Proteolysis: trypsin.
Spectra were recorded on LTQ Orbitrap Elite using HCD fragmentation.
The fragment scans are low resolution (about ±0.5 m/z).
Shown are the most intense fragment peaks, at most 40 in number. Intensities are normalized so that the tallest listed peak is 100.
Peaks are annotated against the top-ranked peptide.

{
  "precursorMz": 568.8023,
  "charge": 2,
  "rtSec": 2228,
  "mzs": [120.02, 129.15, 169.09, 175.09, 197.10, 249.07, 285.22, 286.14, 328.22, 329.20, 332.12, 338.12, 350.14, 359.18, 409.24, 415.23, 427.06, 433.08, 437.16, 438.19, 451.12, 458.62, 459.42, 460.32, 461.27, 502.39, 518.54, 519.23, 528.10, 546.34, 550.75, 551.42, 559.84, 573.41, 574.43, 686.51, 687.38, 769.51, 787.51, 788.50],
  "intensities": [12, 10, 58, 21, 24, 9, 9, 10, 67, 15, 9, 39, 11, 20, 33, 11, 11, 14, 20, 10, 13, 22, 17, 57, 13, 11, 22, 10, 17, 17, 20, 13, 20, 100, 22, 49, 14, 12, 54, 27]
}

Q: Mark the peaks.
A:
m/z 359.18: y3
m/z 460.32: y4
m/z 573.41: y5
m/z 686.51: y6
m/z 787.51: y7
m/z 350.14: b3
m/z 451.12: b4
m/z 769.51: y7-H2O
m/z 332.12: b3-H2O
m/z 433.08: b4-H2O
m/z 175.09: y1 or a2
m/z 559.84: parent-H2O^2
m/z 461.27: y4 M+1
m/z 574.43: y5 M+1
m/z 687.38: y6 M+1
m/z 788.50: y7 M+1

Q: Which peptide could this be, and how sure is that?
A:
1. DSM(+15.99)TLLTALR, probability 0.99

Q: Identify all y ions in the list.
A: y3, y4, y5, y6 and y7.